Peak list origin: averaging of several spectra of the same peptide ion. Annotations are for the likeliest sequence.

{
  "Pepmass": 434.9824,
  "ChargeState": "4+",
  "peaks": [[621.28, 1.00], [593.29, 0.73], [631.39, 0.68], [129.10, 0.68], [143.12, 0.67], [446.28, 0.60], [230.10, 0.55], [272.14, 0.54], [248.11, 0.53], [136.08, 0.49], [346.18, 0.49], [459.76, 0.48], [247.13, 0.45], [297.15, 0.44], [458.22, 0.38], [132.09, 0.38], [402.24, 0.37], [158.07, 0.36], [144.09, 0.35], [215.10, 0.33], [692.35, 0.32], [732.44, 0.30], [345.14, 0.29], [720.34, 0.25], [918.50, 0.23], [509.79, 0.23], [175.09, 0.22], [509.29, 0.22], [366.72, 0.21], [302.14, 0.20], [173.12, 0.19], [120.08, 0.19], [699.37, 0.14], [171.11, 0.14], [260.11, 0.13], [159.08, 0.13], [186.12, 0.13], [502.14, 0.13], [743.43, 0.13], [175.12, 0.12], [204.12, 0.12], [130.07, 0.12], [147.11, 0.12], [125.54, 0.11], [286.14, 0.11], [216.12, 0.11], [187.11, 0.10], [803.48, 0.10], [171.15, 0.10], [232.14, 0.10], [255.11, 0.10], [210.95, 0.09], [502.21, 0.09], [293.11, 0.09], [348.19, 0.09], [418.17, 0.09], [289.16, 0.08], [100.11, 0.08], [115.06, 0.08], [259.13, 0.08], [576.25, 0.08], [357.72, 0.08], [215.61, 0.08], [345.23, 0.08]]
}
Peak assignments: {"Imm-Y": 136.08, "int(LG-CO)": 143.12, "int(TG)": 159.08, "int(LG)": 171.11, "y3++": 173.12, "y1": 175.12, "int(GK)": 186.12, "int(VD-CO)": 187.11, "int(VD)": 215.10, "y2": 232.14, "b2-NH3": 255.11, "b2": 272.14, "int(VDA)": 286.14, "b4-H2O++": 302.14, "int(DATG)": 345.14, "y3": 345.23, "y7-H2O++": 357.72, "y7++": 366.72, "y8++": 402.24, "y4": 446.28, "b3": 458.22, "y9++": 459.76, "y10++": 509.29, "y10++ isotope": 509.79, "a4": 593.29, "b4": 621.28, "y6": 631.39, "a5": 692.35, "b5": 720.34, "y7": 732.44, "y8": 803.48, "y9": 918.50}
Match: RDWYVVDATGKTLGR, probability 99%
Monoisotopic mass: 1735.9006 Da

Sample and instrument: Sample organism: Escherichia coli. Fragmentation technique: HCD.